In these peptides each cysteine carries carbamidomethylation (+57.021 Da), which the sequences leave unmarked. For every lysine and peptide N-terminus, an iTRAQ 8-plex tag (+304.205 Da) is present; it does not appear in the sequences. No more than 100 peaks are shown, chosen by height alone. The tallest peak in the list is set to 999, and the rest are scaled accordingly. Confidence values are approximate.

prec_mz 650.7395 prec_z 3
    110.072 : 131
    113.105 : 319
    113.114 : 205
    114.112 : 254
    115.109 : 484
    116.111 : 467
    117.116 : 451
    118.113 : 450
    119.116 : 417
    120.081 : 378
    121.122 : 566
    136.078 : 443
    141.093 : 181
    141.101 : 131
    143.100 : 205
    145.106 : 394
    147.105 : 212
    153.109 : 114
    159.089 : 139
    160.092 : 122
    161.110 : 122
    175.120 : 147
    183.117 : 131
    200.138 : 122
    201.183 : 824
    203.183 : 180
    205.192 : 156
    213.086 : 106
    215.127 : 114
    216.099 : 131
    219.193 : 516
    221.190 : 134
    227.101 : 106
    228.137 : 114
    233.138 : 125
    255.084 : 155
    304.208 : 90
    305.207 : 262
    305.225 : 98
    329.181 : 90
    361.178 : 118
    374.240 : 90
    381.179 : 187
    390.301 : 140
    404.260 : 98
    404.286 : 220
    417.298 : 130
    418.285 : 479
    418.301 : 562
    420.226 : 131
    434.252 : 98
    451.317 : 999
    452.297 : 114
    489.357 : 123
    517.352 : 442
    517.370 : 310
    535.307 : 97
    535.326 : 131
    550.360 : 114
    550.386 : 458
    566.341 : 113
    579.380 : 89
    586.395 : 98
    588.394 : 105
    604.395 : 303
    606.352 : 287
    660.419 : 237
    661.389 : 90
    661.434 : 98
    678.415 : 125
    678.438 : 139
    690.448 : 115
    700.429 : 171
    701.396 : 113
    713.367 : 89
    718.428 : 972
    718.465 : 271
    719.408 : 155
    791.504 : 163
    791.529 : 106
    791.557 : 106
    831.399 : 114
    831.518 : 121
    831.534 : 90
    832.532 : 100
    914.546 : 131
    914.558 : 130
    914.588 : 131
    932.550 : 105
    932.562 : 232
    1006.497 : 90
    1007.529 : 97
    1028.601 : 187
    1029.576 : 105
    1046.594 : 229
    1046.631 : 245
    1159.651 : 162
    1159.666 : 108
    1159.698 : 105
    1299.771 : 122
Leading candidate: LVSNLTNIIQVK (secure)
Theoretical neutral mass: 1949.2135 Da
Intensity explained: 43%
Cleavages seen: 11 of 11
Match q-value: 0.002
From protein: XS domain-containing protein (Ahy_A03g011363, A0A445DQL1)
Position in protein: 256-267
Observed mass: 1949.197 Da
Interpreted peaks:
* 113.105 = reporter
* 113.114 = reporter
* 114.112 = reporter
* 115.109 = reporter
* 116.111 = reporter
* 117.116 = reporter
* 118.113 = reporter
* 119.116 = reporter
* 121.122 = reporter
* 329.181 = internal NLT
* 390.301 = a1
* 418.301 = b1
* 451.317 = y1
* 517.370 = b2
* 550.386 = y2
* 586.395 = b3-H2O
* 604.395 = b3
* 678.438 = y3
* 690.448 = a4
* 700.429 = b4-H2O
* 718.428 = b4
* 791.529 = y4
* 831.518 = b5
* 914.558 = b6-H2O
* 932.562 = b6
* 1028.601 = b7-H2O
* 1029.576 = b7-NH3
* 1046.631 = b7
* 1159.698 = b8

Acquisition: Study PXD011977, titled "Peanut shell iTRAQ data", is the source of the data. Sample organism: Arachis hypogaea. The sample: run type: fraction series; material: shell; extract: high-pH reversed-phase peptide fraction; itraq channels: mixed treatment conditions. Digestion was done with trypsin. The spectra were recorded on TripleTOF 5600.